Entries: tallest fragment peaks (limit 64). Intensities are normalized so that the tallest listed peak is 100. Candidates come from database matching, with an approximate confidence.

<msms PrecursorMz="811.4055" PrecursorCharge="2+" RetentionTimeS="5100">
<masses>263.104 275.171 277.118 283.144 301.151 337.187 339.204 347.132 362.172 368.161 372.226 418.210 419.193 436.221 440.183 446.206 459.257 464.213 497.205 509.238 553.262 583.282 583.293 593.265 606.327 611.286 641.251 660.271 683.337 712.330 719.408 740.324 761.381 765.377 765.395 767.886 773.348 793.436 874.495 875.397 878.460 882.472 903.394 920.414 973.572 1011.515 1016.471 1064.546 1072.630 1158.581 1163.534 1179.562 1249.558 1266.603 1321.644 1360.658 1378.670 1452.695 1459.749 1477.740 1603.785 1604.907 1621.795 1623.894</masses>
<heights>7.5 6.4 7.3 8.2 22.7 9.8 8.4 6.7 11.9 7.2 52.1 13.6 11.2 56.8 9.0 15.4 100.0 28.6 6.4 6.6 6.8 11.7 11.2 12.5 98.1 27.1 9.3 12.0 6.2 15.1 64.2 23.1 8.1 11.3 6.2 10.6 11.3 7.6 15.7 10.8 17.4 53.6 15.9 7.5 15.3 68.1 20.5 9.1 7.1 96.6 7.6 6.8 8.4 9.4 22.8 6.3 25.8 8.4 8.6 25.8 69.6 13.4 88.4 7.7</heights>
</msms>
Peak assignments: y2 = 275.171 | int(FE) = 277.118 | b4-H2O = 283.144 | b4 = 301.151 | int(GYF) = 368.161 | y3 = 372.226 | a5 = 436.221 | int(YFE) = 440.183 | b5-H2O = 446.206 | y4 = 459.257 | b5 = 464.213 | int(GYFE) = 497.205 | int(FEYI) = 553.262 | b6-H2O = 593.265 | y5 = 606.327 | b6 = 611.286 | a7 = 712.330 | y6 = 719.408 | b7 = 740.324 | y13²⁺ = 767.886 | a8 = 875.397 | y7 = 882.472 | b8 = 903.394 | y8 = 1011.515 | b9 = 1016.471 | y9 = 1158.581 | b10 = 1163.534 | y10 = 1321.644 | y11-H2O = 1360.658 | y11 = 1378.670 | y12 = 1477.740 | p = 1621.795
Peptide: SGVGYFEYIFSPQK
Match probability: 99%
Elemental formula: C78H108N16O22
Calculated mass: 1620.7824 Da
Precursor error: +8.7 ppm
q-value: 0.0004
Observed mass: 1620.796 Da
Termini: one end was not made by the enzyme

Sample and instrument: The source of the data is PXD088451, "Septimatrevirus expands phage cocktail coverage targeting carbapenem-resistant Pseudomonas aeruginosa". Protease used: trypsin. Note that the instrument was timsTOF HT.